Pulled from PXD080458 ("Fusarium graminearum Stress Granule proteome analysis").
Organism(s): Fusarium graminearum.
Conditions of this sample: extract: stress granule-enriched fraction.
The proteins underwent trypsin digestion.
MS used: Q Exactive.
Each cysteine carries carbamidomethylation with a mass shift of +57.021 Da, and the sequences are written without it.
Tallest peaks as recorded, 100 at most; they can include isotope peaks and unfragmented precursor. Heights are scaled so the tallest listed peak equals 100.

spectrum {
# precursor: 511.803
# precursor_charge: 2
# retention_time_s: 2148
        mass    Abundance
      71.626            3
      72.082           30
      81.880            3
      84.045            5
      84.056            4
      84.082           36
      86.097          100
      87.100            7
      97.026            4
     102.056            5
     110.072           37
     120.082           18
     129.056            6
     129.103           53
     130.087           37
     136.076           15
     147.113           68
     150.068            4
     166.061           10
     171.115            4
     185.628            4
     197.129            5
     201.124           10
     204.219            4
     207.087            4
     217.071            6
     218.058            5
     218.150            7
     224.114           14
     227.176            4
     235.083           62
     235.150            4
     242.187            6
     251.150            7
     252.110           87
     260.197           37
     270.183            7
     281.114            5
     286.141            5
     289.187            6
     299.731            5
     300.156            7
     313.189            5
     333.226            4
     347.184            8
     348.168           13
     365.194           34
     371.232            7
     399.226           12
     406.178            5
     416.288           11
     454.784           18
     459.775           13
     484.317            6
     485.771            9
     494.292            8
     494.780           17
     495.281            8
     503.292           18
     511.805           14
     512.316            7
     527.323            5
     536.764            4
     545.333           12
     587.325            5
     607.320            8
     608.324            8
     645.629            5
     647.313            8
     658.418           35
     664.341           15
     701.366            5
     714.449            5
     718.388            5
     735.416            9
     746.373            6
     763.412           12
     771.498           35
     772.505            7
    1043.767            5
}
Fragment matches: 147.113 y1, 260.197 y2, 416.288 y4, 545.333 y5, 658.418 y6, 771.498 y7, 454.784 y8^2, 252.110 b2, 365.194 b3, 607.320 b5, 664.341 b6, 763.412 b7, 129.103 y1-18, 130.087 y1-17, 242.187 y2-18, 527.323 y5-18, 235.083 b2-17, 347.184 b3-18, 348.168 b3-17, 647.313 b6-17, 224.114 a2, 735.416 a7, 503.292 precursor-17^2, 511.805 precursor^2, 227.176 internal-LL, 251.150 internal-HL, 270.183 internal-GVL, 286.141 internal-EGV, 300.156 internal-LEG, 399.226 internal-LEGV, 72.082 imm(V), 84.045 imm(E-18), 84.082 imm(K-17), 86.097 imm(L/I), 102.056 imm(E), 110.072 imm(H), 87.100 imm(L/I) M+1, 772.505 y7 M+1
Candidates, best first:
1. NHLLEGVLK, near certain
Chemical formula: C46H79N13O13
Calculated monoisotopic mass: 1021.5920 Da
Explained intensity: 76%
Cleavages seen: 8 of 8
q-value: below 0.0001
Protein: Importin N-terminal domain-containing protein (FUG_LOCUS511625, A0A2H3HRP9)
Location: 83-91
Observed mass: 1021.591 Da
Order not shown by the fragments: none